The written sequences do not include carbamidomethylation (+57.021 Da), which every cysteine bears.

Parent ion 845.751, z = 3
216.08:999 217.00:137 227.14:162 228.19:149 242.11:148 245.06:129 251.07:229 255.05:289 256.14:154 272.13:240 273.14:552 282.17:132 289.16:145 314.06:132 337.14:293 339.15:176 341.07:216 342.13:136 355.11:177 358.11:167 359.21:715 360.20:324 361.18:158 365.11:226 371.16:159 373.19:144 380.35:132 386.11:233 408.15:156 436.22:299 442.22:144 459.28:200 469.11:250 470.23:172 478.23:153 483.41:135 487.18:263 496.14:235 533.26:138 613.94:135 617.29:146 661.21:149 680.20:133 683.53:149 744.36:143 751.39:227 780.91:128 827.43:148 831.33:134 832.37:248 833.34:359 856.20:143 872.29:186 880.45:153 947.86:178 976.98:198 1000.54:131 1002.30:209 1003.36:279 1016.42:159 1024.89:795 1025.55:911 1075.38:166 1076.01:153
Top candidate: NTGLTPGPIANAGMSSWEAALHPDK
Confidence: 90%
Lower-ranked matches: none
Modified residues: none
Calculated monoisotopic mass: 2534.2224 Da
Cleavages seen: 9 of 24
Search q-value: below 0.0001
Protein's organism: Bacillus subtilis
Annotation: b2 = 216.08 | a3 or y2-NH3 = 245.06 | b3-H2O = 255.05 | b3 = 273.14 | y3 = 359.21 | b4 = 386.11 | a5 = 459.28 | y4-H2O = 478.23 | b5 = 487.18 | y4 = 496.14 | y7 = 751.39 | b9-H2O = 833.34 | y8 = 880.45 | y18++ = 947.86 | y20++ = 1024.89 | y21++ = 1076.01

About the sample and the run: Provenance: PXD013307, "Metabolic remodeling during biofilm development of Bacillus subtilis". Sample origin: Bacillus subtilis subsp. subtilis NCIB 3610 = ATCC 6051 = DSM 10. Recorded for this sample: strain: NCIB 3610; material: pellicle biofilm cells; time: 28 h. The digestion used trypsin. How were the ions fragmented? By HCD. MS2 resolution: low (0.5 m/z tolerance).